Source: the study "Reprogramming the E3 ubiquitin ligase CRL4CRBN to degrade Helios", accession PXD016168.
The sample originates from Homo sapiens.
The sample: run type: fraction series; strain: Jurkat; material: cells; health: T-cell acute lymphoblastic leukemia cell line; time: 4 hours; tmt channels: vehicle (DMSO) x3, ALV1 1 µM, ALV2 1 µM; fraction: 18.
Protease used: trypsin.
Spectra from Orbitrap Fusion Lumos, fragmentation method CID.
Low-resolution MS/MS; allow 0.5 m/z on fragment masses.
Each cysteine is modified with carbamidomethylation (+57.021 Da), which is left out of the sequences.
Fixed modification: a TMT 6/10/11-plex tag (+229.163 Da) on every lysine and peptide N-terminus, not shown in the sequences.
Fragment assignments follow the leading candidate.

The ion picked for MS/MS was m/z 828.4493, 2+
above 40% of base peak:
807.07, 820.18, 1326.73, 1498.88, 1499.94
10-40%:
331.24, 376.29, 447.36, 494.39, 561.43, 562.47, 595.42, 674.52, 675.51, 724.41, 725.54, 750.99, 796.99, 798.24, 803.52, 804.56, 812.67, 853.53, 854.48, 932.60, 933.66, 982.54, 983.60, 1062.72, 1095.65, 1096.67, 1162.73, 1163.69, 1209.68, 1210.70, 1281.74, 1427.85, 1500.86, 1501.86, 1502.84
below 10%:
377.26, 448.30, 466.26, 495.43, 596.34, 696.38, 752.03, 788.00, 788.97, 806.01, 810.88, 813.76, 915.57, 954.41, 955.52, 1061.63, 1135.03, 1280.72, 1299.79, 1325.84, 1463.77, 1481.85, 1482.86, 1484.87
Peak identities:
376.29	y1+ +K
447.36	y2+ +A
561.43	y3+ +N
674.52	y4+ +L
803.52	y5+ +E
932.60	y6+ +E
1061.63	y7+ +E
1162.73	y8+ +T
1325.84	y9+ +Y
331.24	b1+ +T
494.39	b2+ +Y
595.42	b3+ +T
724.41	b4+ +E
853.53	b5+ +E
982.54	b6+ +E
1095.65	b7+ +L
1209.68	b8+ +N
1280.72	b9+ +A
915.57	y6-NH3+
466.26	a2+
696.38	a4+
377.26	y1+ M+1
448.30	y2+ M+1
495.43	b2+ M+1
Proposed peptide: TYTEEELNAK
ID confidence: 99%
Could also be: none in contention
Mods: only the fixed ones; Chemical formula: C67[13C]8H120N14[15N]2O25; Bonds covered: 9 of 9; Species: Homo sapiens; Neutral mass: 1654.884 Da; Order not shown by the fragments: none